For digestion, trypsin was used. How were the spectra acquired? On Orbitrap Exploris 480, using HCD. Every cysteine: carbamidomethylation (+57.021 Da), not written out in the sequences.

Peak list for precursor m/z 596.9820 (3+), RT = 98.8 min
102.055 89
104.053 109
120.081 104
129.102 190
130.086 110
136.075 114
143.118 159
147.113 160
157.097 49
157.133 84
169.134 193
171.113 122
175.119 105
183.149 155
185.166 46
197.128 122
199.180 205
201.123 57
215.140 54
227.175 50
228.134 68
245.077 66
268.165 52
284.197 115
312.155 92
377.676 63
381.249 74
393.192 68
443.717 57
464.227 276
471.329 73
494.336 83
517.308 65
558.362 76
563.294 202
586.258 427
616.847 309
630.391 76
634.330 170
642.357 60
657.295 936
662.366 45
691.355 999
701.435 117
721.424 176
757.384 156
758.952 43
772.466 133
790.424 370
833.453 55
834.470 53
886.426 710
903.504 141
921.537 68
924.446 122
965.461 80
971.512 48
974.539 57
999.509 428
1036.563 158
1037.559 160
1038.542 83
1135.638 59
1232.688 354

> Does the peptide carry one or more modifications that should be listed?
The answer is no.

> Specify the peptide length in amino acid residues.
17 residues.

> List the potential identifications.
VRGETVDEIVGAVASMR (99%)

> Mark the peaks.
- y1, 175.119
- y3, 393.192
- y4, 464.227
- y5, 563.294
- y6, 634.330
- y7, 691.355
- y8, 790.424
- y9, 903.504
- b6, 642.357
- b7, 757.384
- b8, 886.426
- b8^2+, 443.717
- b9, 999.509
- b2-NH3^2+, 120.081
- a9, 971.512
- int(VGA), 228.134
- imm(E), 102.055
- imm(M), 104.053
Likely interfering peptide: NRAEDAPIGLIPVDSLYSPVKK (4+), giving y1 147.113, y4 471.329, y5 558.362, b5 586.258, b6 657.295, y6 721.424, y8 921.537, b9 924.446, y9 1036.563, y10 1135.638, y11 1232.688